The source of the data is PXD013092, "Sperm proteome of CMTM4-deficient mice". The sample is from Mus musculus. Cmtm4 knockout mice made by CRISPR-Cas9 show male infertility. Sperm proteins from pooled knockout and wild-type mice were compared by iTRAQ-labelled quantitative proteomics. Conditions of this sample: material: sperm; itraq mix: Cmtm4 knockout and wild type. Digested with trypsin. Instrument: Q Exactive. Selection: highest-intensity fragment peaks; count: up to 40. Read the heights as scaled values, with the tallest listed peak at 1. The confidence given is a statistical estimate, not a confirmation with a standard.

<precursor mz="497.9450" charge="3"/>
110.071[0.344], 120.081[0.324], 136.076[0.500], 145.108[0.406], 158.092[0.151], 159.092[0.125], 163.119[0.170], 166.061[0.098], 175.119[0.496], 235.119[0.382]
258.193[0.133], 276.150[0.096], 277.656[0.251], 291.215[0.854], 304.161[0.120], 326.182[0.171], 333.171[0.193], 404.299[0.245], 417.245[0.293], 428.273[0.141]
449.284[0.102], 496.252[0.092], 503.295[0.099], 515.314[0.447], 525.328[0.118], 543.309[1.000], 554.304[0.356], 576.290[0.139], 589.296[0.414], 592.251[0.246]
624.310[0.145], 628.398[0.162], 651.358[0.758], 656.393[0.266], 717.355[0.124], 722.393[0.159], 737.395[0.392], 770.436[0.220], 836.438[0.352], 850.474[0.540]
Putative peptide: [iTRAQ4plex]-MGPLINAPHLER, probability 99%
Elemental formula: C63[13C]3H110N19[15N]O17S | Share of listed intensity explained: 57% | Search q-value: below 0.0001 | From protein: 4-trimethylaminobutyraldehyde dehydrogenase (Aldh9a1, Q9JLJ2) | Taxon: Mus musculus | Stretches of unproven order: P3-L4
Annotated peaks: 543.309 b4, 651.358 y5, 175.119 y1, 515.314 a4, 145.108 whole tag, 235.119 PH internal, 554.304 y4, 836.438 y7, 110.071 imm H, 417.245 y3, 656.393 b5, 277.656 y4++, 770.436 b6, 333.171 b2, 326.182 y5++, 628.398 a5, 722.393 y6, 158.092 y1-NH3, 304.161 y2, 276.150 b1